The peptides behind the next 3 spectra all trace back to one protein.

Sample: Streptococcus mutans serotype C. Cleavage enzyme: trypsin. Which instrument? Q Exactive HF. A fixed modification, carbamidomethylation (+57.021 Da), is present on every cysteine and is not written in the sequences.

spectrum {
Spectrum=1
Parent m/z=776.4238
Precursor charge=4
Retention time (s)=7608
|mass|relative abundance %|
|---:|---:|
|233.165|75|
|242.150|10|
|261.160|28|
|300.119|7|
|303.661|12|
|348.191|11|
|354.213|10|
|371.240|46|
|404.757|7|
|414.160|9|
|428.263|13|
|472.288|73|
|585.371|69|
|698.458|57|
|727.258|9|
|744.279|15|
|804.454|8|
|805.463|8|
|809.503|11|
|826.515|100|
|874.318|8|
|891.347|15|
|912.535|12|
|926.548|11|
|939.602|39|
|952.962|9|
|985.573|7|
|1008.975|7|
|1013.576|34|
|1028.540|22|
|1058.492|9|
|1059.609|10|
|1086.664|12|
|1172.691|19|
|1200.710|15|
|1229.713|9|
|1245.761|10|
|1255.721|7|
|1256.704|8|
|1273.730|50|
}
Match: FISPIRPFTLTPSDNSENFIQLITPVR (high)
Ion assignments: {"826.515": "y7", "233.165": "a2", "472.288": "y4", "585.371": "y5", "698.458": "y6", "1273.730": "b11", "371.240": "y3", "939.602": "y8", "261.160": "b2", "1172.691": "b10", "1200.710": "y10", "1086.664": "y9", "348.191": "b3", "242.150": "internal IQ", "354.213": "y3-NH3", "414.160": "internal PSDN", "1256.704": "b11-NH3", "300.119": "internal PSD", "404.757": "y7-H2O(2+)", "1255.721": "b11-H2O"}

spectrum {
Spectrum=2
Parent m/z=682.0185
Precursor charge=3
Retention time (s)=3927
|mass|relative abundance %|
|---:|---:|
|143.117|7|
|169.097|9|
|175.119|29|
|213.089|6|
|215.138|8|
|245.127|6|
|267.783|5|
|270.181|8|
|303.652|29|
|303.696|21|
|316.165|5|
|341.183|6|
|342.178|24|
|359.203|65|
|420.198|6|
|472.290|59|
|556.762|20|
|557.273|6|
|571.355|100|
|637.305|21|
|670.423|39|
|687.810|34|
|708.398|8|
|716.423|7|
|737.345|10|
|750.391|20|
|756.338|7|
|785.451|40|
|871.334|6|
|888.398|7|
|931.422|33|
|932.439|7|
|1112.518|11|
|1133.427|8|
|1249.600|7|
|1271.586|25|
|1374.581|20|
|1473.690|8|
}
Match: KLTLDHSSDDFDVVIPSR (high)
Ion assignments: {"359.203": "y3", "472.290": "y4", "785.451": "y7", "670.423": "y6", "687.810": "b12(2+)", "175.119": "y1", "342.178": "y3-NH3", "556.762": "b10(2+)", "1112.518": "b10", "737.345": "b13(2+)", "708.398": "b6", "1473.690": "b13", "215.138": "internal LT", "1249.600": "y11", "245.127": "y2-NH3"}

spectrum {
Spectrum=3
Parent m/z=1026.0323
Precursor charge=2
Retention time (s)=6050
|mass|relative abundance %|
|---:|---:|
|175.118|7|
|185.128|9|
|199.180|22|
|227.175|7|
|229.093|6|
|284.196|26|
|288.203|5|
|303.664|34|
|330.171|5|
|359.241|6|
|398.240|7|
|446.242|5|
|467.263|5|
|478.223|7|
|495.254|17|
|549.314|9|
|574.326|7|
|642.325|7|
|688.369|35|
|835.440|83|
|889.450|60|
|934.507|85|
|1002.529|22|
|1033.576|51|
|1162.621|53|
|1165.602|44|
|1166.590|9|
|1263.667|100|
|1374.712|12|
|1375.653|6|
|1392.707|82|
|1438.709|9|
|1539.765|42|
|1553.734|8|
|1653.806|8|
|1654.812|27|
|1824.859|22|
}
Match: LLGNNFETEVVFNTNALR (high)
Ion assignments: {"1263.667": "y11", "934.507": "y8", "835.440": "y7", "1392.707": "y12", "889.450": "b8", "1162.621": "y10", "1033.576": "y9", "1539.765": "y13", "688.369": "y6", "284.196": "b3", "199.180": "a2", "495.254": "b5-NH3", "1374.712": "y12-H2O", "185.128": "internal AL", "1653.806": "y14", "398.240": "b4", "574.326": "y5", "642.325": "b6-NH3", "175.118": "y1", "227.175": "b2", "229.093": "internal NN", "359.241": "y3", "288.203": "y2"}

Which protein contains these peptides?
Beta sliding clamp (dnaN, A0AAX1K1D9).

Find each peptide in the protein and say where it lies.
KLTLDHSSDDFDVVIPSR (189-206), LLGNNFETEVVFNTNALR (255-272), FISPIRPFTLTPSDNSENFIQLITPVR (350-376).

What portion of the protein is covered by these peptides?
Sequence coverage is 17% (63 of 378 residues).